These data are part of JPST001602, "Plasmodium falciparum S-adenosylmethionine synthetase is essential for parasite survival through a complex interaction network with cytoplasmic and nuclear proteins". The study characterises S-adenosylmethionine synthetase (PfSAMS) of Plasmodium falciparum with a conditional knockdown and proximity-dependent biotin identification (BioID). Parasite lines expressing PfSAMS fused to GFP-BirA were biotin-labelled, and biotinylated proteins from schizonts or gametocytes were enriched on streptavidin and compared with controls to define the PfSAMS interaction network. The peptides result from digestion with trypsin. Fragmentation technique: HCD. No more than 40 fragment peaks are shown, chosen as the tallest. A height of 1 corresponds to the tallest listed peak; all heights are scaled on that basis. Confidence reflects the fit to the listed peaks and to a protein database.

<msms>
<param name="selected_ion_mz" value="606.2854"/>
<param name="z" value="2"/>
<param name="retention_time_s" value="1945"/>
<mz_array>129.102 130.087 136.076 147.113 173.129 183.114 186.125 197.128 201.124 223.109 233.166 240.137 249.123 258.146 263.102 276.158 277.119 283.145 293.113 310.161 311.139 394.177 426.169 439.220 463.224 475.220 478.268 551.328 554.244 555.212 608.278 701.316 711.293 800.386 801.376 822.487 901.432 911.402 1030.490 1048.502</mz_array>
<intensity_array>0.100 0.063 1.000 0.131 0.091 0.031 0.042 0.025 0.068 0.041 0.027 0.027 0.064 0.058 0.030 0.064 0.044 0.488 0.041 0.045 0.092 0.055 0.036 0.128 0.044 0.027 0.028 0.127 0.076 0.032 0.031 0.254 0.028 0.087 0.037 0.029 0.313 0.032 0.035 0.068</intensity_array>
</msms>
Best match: YFTVFDYEK
Confidence: 99%
Intensity explained: 84% | Bond coverage: 8 of 8 | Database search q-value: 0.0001 | Neutral mass: 1210.556 Da | Residues whose order the peaks leave open: none
What each peak is: 129.102 (y1-H2O), 130.087 (y1-NH3), 136.076 (immonium Y), 147.113 (y1), 173.129 (int(TV-CO)), 183.114 (int(TV-H2O)), 201.124 (int(TV)), 249.123 (int(FT)), 258.146 (y2-H2O), 263.102 (int(FD)), 276.158 (y2), 283.145 (a2), 293.113 (int(YE)), 311.139 (b2), 394.177 (b3-H2O), 426.169 (int(FDY)), 439.220 (y3), 554.244 (y4), 555.212 (int(FDYE)), 701.316 (y5), 800.386 (y6), 901.432 (y7), 1030.490 (y8-H2O), 1048.502 (y8)